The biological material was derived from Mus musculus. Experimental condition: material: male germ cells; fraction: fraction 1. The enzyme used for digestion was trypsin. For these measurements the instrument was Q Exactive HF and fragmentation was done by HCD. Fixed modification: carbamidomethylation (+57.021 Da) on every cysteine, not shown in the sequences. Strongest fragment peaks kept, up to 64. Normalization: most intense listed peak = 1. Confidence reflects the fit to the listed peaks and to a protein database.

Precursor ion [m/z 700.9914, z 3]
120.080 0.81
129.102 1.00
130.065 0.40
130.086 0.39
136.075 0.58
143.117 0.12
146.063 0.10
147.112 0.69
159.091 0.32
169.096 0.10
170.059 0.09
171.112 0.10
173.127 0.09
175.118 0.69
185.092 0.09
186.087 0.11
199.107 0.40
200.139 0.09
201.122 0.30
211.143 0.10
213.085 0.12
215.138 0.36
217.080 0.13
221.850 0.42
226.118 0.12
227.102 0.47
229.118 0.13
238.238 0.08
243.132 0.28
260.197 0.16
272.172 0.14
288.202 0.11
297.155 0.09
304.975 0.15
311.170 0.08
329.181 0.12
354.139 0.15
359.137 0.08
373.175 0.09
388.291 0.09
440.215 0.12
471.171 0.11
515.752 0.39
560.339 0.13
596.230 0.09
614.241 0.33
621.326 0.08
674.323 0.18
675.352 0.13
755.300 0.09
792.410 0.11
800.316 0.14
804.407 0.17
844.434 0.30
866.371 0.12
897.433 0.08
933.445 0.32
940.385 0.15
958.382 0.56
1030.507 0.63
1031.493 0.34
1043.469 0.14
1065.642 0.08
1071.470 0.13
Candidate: [Acetyl]-MMATHWTGLPEEDGDKLK
Certainty: firm
Formula: C91H141N23O30S2 | Monoisotopic mass: 2099.9656 Da | Precursor error: -6.3 ppm | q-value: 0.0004 | From protein: Rho GTPase-activating protein 21 (Arhgap21, Q6DFV3) | Protein positions: 1-18 | Taxon: Mus musculus
Labelled peaks:
  129.102 y1-H2O+
  130.086 y1-NH3+
  146.063 a1+
  147.112 y1+
  159.091 imm W
  260.197 y2+
  329.181 y6-H2O++
  388.291 y3+
  471.171 PEED internal
  515.752 y9++
  560.339 y5+
  596.230 b5-H2O+
  614.241 b5+
  800.316 b6+
  804.407 y7+
  933.445 y8+
  940.385 b8-H2O+
  958.382 b8+
  1030.507 y9+
  1043.469 a9+
  1071.470 b9+